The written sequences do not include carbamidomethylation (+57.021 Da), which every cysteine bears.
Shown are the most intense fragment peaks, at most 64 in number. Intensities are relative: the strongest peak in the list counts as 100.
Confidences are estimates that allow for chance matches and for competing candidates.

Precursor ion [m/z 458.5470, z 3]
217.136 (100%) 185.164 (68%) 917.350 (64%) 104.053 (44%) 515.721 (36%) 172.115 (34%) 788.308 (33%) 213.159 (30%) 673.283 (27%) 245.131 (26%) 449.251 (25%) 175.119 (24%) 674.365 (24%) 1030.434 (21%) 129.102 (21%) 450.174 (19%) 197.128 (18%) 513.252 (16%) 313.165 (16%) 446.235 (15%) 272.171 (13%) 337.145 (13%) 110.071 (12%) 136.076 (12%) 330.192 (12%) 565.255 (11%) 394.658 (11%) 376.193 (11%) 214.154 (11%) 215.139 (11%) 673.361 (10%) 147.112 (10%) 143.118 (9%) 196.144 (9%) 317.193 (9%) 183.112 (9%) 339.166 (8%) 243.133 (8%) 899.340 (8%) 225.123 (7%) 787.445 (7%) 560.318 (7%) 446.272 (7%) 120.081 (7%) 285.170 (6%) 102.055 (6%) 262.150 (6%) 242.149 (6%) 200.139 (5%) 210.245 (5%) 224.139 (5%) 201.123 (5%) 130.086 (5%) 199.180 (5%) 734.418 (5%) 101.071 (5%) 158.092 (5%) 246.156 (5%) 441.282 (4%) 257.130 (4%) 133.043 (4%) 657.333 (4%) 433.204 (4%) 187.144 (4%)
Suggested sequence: MLVIEDCHNSR [firm, 99%]
Formula: C55H92N18O19S2; Cleavages seen: 9 of 10; Precursor neutral mass: 1372.619 Da
Fragment matches: 217.14 a2, 185.16 internal-LV-CO, 917.35 y7, 104.05 Imm-M, 515.72 y8++, 788.31 y6, 213.16 internal-LV, 673.28 y5, 245.13 b2, 175.12 y1, 1030.43 y8, 450.17 y7-H2O++, 513.25 y4, 337.15 y5++, 110.07 Imm-H, 565.26 y9++, 394.66 y6++, 376.19 y3, 215.14 internal-IE-CO, 243.13 internal-IE, 899.34 y7-H2O, 225.12 internal-IE-H2O, 102.06 Imm-E, 262.15 y2, 158.09 y1-NH3, 257.13 y4++, 133.04 Imm-C(cam)

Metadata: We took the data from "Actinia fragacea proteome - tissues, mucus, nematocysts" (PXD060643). The sample is from Actinia fragacea. Sample conditions: material: nematocysts; extract: SDT buffer protein extract, trypsin digest. The enzyme used for digestion was trypsin. Instrument for these spectra: Q Exactive HF.